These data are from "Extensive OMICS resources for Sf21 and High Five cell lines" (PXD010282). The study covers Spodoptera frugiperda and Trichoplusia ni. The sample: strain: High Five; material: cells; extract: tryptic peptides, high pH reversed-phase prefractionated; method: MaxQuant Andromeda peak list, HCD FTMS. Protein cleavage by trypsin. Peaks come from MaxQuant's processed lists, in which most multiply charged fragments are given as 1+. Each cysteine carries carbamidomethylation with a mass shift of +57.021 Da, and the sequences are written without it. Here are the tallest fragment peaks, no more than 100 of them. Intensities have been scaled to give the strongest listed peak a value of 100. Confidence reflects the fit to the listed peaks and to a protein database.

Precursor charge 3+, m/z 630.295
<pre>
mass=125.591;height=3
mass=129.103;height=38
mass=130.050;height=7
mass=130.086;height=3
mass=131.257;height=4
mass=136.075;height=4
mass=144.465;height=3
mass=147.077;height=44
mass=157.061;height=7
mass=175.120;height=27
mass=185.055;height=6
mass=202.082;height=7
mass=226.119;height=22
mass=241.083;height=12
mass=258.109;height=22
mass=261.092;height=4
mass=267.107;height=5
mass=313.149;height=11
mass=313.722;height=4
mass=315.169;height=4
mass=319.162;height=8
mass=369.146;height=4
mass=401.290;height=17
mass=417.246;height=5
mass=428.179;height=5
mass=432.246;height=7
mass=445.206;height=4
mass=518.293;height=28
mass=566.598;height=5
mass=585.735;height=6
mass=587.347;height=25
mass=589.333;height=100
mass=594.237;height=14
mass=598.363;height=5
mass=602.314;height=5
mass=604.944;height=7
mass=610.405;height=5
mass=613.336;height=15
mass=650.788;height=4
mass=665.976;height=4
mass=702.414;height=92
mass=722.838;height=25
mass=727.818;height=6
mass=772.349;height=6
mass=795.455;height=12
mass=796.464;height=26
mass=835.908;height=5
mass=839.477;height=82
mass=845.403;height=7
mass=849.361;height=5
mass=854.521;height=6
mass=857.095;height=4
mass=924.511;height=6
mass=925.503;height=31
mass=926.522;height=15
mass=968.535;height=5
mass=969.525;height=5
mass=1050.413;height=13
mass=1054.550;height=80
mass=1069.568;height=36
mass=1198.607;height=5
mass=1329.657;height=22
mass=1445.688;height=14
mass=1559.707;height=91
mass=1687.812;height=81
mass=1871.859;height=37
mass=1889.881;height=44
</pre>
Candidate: SNKDDMETEHLATLER (0.99)
Formula: C76H125N23O31S; Calculated mass: 1887.8633 Da; Explained intensity: 54%; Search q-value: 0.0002; Neutral mass: 1887.863 Da
Assignments: 589.333 (y5+); 702.414 (y6+); 1559.707 (y13+); 839.477 (y7+); 1687.812 (y14+); 1069.568 (y9+); 518.293 (y4+); 175.120 (y1+); 722.838 (y12++); 1329.657 (y11+); 594.237 (b10++); 1050.413 (b9+); 313.149 (b3-NH3+); 202.082 (b2+); 185.055 (b2-NH3+); 727.818 (b13-H2O++); 968.535 (y8+); 428.179 (b4-NH3+); 849.361 (b15-NH3++); 1198.607 (y10+); 417.246 (y3+); 267.107 (int(EH)); 445.206 (b4+); 261.092 (int(ME)); 650.788 (b11++)